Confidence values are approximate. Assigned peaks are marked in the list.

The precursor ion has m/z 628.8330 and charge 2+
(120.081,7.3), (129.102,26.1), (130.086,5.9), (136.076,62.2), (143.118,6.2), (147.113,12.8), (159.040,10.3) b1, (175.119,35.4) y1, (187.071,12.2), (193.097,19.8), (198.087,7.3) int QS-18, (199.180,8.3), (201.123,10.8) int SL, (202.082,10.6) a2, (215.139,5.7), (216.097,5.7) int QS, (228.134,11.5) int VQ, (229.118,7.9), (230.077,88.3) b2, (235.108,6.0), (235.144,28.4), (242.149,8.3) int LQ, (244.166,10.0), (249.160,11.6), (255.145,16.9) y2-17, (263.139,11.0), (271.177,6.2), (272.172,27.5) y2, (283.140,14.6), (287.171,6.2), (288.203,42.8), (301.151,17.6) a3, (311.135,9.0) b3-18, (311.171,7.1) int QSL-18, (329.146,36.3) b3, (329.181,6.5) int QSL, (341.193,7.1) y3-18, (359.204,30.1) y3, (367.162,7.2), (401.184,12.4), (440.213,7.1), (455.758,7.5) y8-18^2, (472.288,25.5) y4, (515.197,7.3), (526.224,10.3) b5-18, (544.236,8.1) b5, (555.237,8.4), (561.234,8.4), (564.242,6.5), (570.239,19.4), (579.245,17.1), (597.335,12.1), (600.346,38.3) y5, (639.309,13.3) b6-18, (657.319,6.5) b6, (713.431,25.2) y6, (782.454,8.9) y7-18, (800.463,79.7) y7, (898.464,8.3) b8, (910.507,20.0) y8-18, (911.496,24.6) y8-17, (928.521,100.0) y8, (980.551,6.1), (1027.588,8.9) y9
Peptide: [Carbamyl]-DAVQSLQLSPR - almost certain
Calculated monoisotopic mass: 1255.6521 Da
Explained intensity: 63%
Bonds covered: 10 of 10
Protein's organism: Homo sapiens
Residues the ladder does not order: none

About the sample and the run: This sample is of Homo sapiens origin. The sample: clinical group: histologically normal; time: adult; material: CD4+ T cells; extract: basic reversed-phase peptide fractionation; method: basic reversed-phase fractionation, LTQ Orbitrap Elite; fraction: 04. The digesting enzyme was trypsin. The data were collected using HCD fragmentation.